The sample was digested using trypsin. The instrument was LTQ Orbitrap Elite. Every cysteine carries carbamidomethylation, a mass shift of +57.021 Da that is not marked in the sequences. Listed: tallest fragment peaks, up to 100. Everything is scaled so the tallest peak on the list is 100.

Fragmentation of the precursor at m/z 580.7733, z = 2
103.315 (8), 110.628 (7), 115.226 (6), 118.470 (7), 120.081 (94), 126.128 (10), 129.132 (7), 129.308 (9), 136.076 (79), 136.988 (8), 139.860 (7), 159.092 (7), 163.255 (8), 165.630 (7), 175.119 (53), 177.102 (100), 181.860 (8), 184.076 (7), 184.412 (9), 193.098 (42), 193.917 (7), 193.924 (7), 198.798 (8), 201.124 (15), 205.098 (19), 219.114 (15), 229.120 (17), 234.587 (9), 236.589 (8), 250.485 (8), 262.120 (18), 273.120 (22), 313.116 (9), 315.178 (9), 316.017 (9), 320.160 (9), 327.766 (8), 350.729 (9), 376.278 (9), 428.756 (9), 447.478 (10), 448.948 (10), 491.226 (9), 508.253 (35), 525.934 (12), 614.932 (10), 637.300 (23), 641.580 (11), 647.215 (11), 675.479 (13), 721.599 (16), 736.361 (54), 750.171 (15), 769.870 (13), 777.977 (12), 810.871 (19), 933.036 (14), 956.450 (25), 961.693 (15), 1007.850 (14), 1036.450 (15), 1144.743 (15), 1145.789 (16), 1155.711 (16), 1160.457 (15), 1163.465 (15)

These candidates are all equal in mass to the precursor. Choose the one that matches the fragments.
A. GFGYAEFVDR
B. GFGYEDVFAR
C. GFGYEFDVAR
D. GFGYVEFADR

D, GFGYVEFADR. How many b and y ions does each candidate match? 5 for A, 5 for B, 5 for C and 7 for D.

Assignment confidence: very high, 99%
Interpreted peaks: 177.102 (a2) | 120.081 (immonium F) | 136.076 (immonium Y) | 736.361 (y6) | 175.119 (y1) | 508.253 (y4) | 956.450 (y8) | 637.300 (y5) | 273.120 (y2-NH3) | 205.098 (b2) | 262.120 (b3) | 229.120 (internal VE) | 219.114 (internal FA) | 201.124 (internal VE-CO) | 491.226 (y4-NH3) | 320.160 (internal GYV)